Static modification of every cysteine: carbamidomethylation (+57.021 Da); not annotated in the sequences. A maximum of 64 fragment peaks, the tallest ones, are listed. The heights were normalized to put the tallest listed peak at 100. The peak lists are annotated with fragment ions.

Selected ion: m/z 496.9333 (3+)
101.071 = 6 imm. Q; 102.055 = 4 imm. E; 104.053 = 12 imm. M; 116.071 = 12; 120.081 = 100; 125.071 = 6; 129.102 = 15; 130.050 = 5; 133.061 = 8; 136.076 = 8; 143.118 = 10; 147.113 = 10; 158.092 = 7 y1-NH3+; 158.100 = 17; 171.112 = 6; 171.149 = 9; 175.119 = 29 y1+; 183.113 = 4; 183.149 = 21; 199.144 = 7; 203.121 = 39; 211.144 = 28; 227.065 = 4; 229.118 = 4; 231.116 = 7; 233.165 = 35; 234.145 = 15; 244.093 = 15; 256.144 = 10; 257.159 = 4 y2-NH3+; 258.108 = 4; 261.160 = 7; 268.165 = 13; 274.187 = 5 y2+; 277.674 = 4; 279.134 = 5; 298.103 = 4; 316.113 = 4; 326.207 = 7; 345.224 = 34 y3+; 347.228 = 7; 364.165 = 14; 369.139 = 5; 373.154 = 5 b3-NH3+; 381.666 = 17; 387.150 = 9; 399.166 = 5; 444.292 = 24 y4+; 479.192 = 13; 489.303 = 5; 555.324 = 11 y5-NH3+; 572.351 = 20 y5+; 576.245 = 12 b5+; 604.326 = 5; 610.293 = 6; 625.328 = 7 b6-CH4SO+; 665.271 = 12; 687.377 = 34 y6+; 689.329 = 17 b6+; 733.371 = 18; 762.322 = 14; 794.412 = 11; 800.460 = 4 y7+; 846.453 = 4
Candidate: M[+15.9949]NKGELIDQVAVR
Posterior probability: 99%
Modifications: oxidation on M1; Chemical formula: C62H109N19O21S; Calculated monoisotopic mass: 1487.7766 Da; Explained intensity: 29%; Cleavages seen: 8 of 12; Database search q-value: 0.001; Observed mass: 1487.778 Da

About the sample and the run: Source organism: Synechococcus elongatus PCC 7942 = FACHB-805. Experimental condition: strain: PCC 7942; material: isolated thylakoid membranes; genotype: wild type; medium: BG11; treatment: growth light (40 µmol photons m-2 s-1); time: 14 days. For digestion, trypsin was used. Measured on Q Exactive.